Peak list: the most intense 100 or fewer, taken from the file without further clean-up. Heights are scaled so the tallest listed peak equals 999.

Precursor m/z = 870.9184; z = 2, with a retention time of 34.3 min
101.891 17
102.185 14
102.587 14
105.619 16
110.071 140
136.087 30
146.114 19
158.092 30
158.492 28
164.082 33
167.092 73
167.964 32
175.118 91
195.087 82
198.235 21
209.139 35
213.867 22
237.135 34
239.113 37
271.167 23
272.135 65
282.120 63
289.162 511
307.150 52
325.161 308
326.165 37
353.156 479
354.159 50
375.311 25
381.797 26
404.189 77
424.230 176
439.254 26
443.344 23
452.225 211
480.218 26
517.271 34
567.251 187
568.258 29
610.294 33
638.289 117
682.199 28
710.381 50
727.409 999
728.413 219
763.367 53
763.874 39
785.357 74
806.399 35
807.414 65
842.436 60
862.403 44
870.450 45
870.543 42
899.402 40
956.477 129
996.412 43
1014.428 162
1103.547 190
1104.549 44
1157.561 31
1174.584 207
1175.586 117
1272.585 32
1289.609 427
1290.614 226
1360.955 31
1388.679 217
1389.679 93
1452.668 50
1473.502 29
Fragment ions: 175.118 = y1 +R; 289.162 = y2 +N; 404.189 = y3 +D; 517.271 = y4 +I; 727.409 = y6 +PL; 842.436 = y7 +D; 956.477 = y8 +N; 1103.547 = y9 +F; 1174.584 = y10 +A; 1289.609 = y11 +D; 1388.679 = y12 +V; 763.367 = y13++ +H; 353.156 = b4; 452.225 = b5 +V; 567.251 = b6 +D; 638.289 = b7 +A; 785.357 = b8 +F; 899.402 = b9 +N; 1014.428 = b10 +D; 1452.668 = b14; 158.092 = y1-NH3; 272.135 = y2-NH3; 710.381 = y6-NH3; 1157.561 = y10-NH3; 1272.585 = y11-NH3; 996.412 = b10-H2O; 325.161 = a4; 424.230 = a5; 610.294 = a7; 862.403 = p-NH3++; 167.092 = internal-GH-CO; 195.087 = internal-GH; 209.139 = internal-HV-CO; 237.135 = internal-HV; 282.120 = internal-SGH; 439.254 = internal-DPLI; 110.071 = imm. H; 326.165 = a4 13C; 354.159 = b4 13C; 568.258 = b6 13C; 728.413 = y6 13C; 763.874 = y13++ 13C; 1104.549 = y9 13C; 1175.586 = y10 13C; 1290.614 = y11 13C; 1389.679 = y12 13C
Peptide candidates:
- ASGHVDAFNDPLIDNR, 0.99
Formula: C74H113N23O26 | Precursor mass error: -0.3 ppm | Share of listed intensity explained: 90% | Cleavages seen: 12 of 15 | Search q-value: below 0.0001 | Organism: Prevotella intermedia

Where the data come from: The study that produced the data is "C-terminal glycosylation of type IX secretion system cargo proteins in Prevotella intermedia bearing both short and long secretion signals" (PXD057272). In terms of species, the sample is from Prevotella intermedia ATCC 25611 = DSM 20706. Sample conditions: strain: ATCC 25611; medium: brain-heart infusion and tryptic soy broth with hemin, vitamin K and cysteine; time: 24 h growth. Proteins were proteolysed with trypsin. MS/MS acquired on Orbitrap Fusion Lumos.